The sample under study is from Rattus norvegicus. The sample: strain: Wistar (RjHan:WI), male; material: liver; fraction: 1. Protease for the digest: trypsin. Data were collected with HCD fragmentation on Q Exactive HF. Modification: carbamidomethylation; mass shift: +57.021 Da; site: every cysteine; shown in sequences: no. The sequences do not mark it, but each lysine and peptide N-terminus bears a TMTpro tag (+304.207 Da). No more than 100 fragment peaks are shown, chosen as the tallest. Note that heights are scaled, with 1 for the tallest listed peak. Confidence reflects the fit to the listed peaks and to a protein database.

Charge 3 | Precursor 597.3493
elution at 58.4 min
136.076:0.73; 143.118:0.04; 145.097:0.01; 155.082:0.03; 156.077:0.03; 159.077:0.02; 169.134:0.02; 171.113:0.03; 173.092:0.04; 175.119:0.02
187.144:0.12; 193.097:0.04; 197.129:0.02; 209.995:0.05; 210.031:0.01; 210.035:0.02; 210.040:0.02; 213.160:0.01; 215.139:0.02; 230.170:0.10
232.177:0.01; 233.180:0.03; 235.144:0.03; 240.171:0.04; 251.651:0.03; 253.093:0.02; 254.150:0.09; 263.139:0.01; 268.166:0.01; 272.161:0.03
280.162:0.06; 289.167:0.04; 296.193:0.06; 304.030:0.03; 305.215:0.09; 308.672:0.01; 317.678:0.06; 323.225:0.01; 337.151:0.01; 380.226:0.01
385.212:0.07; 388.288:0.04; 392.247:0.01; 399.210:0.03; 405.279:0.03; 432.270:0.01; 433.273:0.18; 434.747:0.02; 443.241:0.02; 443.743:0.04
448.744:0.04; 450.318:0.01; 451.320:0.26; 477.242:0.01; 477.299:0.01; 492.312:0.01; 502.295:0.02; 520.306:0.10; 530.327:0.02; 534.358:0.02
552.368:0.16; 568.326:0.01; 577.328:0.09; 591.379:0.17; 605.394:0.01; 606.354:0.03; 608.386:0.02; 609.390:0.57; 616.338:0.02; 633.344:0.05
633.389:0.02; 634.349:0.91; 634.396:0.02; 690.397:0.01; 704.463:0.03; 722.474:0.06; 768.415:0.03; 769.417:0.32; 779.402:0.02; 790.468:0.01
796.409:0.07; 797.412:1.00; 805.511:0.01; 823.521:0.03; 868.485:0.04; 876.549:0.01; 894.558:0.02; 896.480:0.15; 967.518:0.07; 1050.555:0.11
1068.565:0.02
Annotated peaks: {"imm(Y)": 136.08, "int. VA-CO": 143.12, "int. AT-CO": 145.10, "int. AT-H2O": 155.08, "int. GT": 159.08, "int. VA": 171.11, "int. AT": 173.09, "int. TI-CO": 187.14, "int. TI-H2O": 197.13, "int. TI": 215.14, "int. YV-CO": 235.14, "int. VAT-H2O": 254.15, "int. YV": 263.14, "int. VAT": 272.16, "y3-H2O 2+": 296.19, "tag ion": 305.22, "a1": 405.28, "b1": 433.27, "y1": 451.32, "a2": 492.31, "b2-H2O": 502.30, "b2": 520.31, "y2-H2O": 534.36, "y2": 552.37, "b3": 577.33, "y3-H2O": 591.38, "a4": 606.35, "y3": 609.39, "b4-H2O": 616.34, "b4": 634.35, "y4-H2O": 704.46, "y4": 722.47, "a5": 769.42, "b5-H2O": 779.40, "b5": 797.41, "y5-H2O": 805.51, "y5": 823.52, "a6": 868.49, "y6-H2O": 876.55, "y6": 894.56, "b6": 896.48, "b7": 967.52, "b8-H2O": 1050.56, "b8": 1068.57}
Putative peptide: QSGGYVATIGTK (confidence 99%)
Formula: C67[13C]14H134N16[15N]4O24; Calculated monoisotopic mass: 1789.0231 Da; Bonds covered: 11 of 11; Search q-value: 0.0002; Source protein: Regucalcin (Rgn, Q03336); Location: 65-76; Taxon: Rattus norvegicus; Residues the ladder does not order: none